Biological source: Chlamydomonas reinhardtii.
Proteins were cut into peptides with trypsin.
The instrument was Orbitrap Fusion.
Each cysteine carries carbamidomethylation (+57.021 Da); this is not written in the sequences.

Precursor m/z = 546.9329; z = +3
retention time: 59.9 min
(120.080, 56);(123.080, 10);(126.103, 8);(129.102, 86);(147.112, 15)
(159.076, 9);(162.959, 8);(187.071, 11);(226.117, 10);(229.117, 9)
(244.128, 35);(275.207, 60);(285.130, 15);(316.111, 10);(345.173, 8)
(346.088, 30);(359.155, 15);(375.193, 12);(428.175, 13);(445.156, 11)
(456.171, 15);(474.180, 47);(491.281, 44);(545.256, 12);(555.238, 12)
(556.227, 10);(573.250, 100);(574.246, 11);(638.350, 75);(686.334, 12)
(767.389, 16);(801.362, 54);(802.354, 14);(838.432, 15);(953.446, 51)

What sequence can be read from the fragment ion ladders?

The neutral mass is 1637.777 Da for the 3+ precursor at m/z 546.9329.

y ladder from the C-terminus, baseline water + proton = 19.018:
y1 147.112: +128.094 = K
y2 275.207: +128.095 = K
y4 491.281: +216.074 = a gap that may be D + T, or E + S (this step gives no order)
y5 638.350: +147.069 = F
y6 767.389: +129.039 = E
y7 838.432: +71.043 = A
y8 953.446: +115.014 = D
What is left from the last y ion to MH+: 685.34 = a stretch of undetermined residues

Beginning at a proton (1.007), read the b ions from the N-terminus:
b2 244.128: +243.121 = a gap that may be D + K, or G + W, or R + S (this step gives no order)
b3 359.155: +115.027 = D
b4 474.180: +115.025 = D
b5 573.250: +99.070 = V
b6 686.334: +113.084 = L/I
b7 801.362: +115.028 = D

That gives [243.121 Da]DDVLDAEF[216.074 Da]KK; these steps do not settle the rest. Read L as L or I.

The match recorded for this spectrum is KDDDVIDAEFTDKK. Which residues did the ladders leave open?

Gap 243.121 -> KD (243.122)
Gap 216.074 -> TD (216.075)
Its calculated mass is 1637.778 Da, and the precursor gives 1637.777.

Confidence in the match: 99%
Peak identities:
  120.080 imm F
  129.102 y1-H2O
  147.112 y1
  159.076 internal DA-CO
  187.071 internal DA
  226.117 b2-H2O
  229.117 internal ID
  244.128 b2
  275.207 y2
  316.111 internal DAE
  345.173 internal TDK
  346.088 internal DDD
  359.155 b3
  375.193 y6-H2O^2
  445.156 internal DDDV
  456.171 b4-H2O
  474.180 b4
  491.281 y4
  545.256 a5
  555.238 b5-H2O
  556.227 b5-NH3
  573.250 b5
  638.350 y5
  686.334 b6
  767.389 y6
  801.362 b7
  838.432 y7
  953.446 y8